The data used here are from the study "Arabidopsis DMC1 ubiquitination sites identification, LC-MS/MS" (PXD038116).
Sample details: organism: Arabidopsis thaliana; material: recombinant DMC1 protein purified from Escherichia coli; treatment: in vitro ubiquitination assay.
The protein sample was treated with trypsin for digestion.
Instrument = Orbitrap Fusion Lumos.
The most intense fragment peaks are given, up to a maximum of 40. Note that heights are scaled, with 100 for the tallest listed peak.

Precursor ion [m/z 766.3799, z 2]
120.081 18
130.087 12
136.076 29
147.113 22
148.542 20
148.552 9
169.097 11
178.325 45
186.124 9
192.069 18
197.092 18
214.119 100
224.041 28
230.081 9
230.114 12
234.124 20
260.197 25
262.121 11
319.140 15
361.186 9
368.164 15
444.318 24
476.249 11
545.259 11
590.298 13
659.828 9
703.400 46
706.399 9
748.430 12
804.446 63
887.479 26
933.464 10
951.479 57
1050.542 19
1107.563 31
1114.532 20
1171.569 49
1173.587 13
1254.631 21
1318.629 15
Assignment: VNFGYM[+15.9949]TGSDALIK
Match confidence: 99%
PTMs: oxidation on M6 | Molecular formula: C68H106N16O22S | Calculated mass: 1530.7388 Da | Precursor error: +4.2 ppm | Explained intensity: 77% | Backbone bonds with an ion: 9 of 13 | Precursor neutral mass: 1530.745 Da
What each peak is: 147.113 [y1] | 260.197 [y2] | 444.318 [y4] | 703.400 [y7] | 804.446 [y8] | 951.479 [y9] | 476.249 [y9^2+] | 1114.532 [y10] | 1171.569 [y11] | 1318.629 [y12] | 659.828 [y12^2+] | 214.119 [b2] | 361.186 [b3] | 130.087 [y1-NH3] | 887.479 [y9-CH4SO] | 933.464 [y9-H2O] | 1050.542 [y10-CH4SO] | 1107.563 [y11-CH4SO] | 1254.631 [y12-CH4SO] | 197.092 [b2-NH3] | 186.124 [a2] | 234.124 [internal-NF-CO] | 262.121 [internal-NF] | 319.140 [internal-NFG] | 368.164 [internal-FGY] | 120.081 [imm(F)] | 136.076 [imm(Y)]